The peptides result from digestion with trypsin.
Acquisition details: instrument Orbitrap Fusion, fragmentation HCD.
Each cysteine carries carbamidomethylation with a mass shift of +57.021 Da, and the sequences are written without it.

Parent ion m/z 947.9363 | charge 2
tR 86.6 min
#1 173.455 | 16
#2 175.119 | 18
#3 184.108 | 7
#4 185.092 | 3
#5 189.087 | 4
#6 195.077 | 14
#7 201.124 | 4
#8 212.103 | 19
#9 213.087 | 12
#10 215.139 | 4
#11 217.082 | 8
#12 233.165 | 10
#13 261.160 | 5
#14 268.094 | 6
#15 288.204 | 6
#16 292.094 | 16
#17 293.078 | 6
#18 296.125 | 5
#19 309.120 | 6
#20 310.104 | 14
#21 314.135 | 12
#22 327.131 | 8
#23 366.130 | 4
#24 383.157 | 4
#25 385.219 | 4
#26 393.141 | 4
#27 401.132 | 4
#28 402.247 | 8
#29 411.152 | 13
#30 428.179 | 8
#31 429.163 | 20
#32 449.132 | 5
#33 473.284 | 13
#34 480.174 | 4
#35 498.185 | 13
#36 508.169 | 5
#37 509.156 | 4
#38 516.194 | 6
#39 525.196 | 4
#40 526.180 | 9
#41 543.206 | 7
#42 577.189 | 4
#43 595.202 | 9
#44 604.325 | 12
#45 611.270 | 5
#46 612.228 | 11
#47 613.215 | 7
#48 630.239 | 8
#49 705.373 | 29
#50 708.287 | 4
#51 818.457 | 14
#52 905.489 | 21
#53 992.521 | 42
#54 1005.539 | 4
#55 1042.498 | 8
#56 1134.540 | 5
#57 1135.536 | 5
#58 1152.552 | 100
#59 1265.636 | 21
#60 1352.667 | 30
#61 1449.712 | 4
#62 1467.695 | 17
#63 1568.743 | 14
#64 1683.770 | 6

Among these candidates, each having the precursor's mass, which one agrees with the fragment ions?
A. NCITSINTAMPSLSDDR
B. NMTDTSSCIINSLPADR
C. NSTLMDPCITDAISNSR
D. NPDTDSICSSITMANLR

Selected: D, NPDTDSICSSITMANLR.

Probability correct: 0.99
Fragment ions:
mz,ion
175.119,y1
184.108,a2
185.092,PD-CO internal
189.087,DT-CO internal
195.077,b2-NH3
201.124,SI internal
212.103,b2
213.087,PD internal
215.139,IT internal
217.082,DT internal
288.204,y2
296.125,PDT-H2O internal
309.120,b3-H2O
310.104,b3-NH3
314.135,PDT internal
327.131,b3
385.219,y3-NH3
402.247,y3
411.152,b4-NH3
428.179,b4
429.163,PDTD internal
473.284,y4
516.194,PDTDS internal
525.196,b5-H2O
526.180,b5-NH3
543.206,b5
604.325,y5
612.228,b6-H2O
613.215,b6-NH3
630.239,b6
705.373,y6
818.457,y7
905.489,y8
992.521,y9
1134.540,y10-H2O
1135.536,y10-NH3
1152.552,y10
1265.636,y11
1352.667,y12
1467.695,y13
1568.743,y14
1683.770,y15